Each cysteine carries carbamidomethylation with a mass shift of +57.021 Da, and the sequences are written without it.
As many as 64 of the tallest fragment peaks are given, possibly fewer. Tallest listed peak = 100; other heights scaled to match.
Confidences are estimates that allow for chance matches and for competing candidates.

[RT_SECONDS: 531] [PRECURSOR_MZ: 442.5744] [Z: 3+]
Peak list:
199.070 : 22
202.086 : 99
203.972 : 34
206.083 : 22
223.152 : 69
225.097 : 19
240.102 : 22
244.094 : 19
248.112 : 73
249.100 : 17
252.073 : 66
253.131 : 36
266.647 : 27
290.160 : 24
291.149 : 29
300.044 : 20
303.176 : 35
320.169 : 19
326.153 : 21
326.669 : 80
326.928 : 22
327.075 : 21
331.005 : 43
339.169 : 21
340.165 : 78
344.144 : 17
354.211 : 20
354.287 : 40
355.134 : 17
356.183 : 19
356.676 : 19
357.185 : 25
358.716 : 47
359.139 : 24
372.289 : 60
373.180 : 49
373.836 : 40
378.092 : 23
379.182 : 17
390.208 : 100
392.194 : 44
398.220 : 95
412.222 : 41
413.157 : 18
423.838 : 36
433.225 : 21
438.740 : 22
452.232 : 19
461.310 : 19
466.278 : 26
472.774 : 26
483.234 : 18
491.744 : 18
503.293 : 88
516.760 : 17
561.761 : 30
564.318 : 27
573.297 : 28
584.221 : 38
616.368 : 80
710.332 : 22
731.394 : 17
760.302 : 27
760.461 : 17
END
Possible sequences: {"HISKEDILSQR": "98%"}
PTMs: none | Calculated monoisotopic mass: 1324.7099 Da | Explained intensity: 23% | Precursor neutral mass: 1324.701 Da | Order not fixed by the main ion series: H1-K4, Q10-R11
Peak labels: 390.208: y3, 503.293: y4, 616.368: y5, 223.152: a2, 373.180: y3-NH3, 412.222: b7++, 303.176: y2, 466.278: b4, 320.169: b3-H2O, 731.394: y6

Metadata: The proteins were cleaved with trypsin.